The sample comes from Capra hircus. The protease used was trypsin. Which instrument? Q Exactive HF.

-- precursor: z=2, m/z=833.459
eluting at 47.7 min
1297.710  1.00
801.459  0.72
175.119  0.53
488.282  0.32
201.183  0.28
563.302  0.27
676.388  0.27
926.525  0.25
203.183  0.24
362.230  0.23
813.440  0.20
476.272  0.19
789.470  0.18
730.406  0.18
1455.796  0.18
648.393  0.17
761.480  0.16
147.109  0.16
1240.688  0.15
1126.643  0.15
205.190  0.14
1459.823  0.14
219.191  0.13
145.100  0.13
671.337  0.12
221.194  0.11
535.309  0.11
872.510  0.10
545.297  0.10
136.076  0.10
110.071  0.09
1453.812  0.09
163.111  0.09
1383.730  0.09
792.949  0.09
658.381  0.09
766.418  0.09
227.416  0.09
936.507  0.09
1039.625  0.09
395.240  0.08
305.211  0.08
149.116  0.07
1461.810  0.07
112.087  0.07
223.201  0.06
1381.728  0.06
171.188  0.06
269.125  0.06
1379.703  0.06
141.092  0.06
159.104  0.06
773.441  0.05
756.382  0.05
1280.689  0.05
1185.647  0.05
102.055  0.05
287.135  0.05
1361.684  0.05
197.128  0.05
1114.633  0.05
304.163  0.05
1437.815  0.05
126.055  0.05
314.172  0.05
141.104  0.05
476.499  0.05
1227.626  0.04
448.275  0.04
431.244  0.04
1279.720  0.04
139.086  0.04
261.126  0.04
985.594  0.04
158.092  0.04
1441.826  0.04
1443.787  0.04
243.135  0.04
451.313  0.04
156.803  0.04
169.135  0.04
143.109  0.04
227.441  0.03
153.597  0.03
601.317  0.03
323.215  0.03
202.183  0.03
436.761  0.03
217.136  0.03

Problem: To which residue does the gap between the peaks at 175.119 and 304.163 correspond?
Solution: The gap equals 129.044 and corresponds to glutamate (E), which has a residue mass of 129.043.

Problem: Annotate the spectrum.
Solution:
m/z 175.12: y1
m/z 304.16: y2
m/z 488.28: y4
m/z 730.41: y6
m/z 362.23: b1
m/z 476.27: b2
m/z 563.30: b3
m/z 676.39: b4
m/z 789.47: b5
m/z 936.51: b6
m/z 158.09: y1-NH3
m/z 287.14: y2-NH3
m/z 813.44: y7-CH4SO
m/z 926.53: y8-CH4SO
m/z 1126.64: y10-CH4SO
m/z 1240.69: y11-CH4SO
m/z 545.30: b3-H2O
m/z 658.38: b4-H2O
m/z 872.51: b6-CH4SO
m/z 985.59: b7-CH4SO
m/z 1114.63: b8-CH4SO
m/z 448.28: a2
m/z 535.31: a3
m/z 648.39: a4
m/z 761.48: a5
m/z 801.46: p-CH4SO^2
m/z 314.17: internal LEA
m/z 102.06: imm. E
m/z 112.09: imm. R-NH3
m/z 305.21: whole tag

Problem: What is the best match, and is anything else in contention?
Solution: [iTRAQ8plex]-GNSIIM[Oxidation]LEALER (prob. 99%)

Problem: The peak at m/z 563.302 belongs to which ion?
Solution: Ion: b3. m/z: 563.302. Corresponds to the first 3 residues (GNS), charge 1+.

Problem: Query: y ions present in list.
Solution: y1, y2, y4 and y6.

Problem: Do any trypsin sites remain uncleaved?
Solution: None.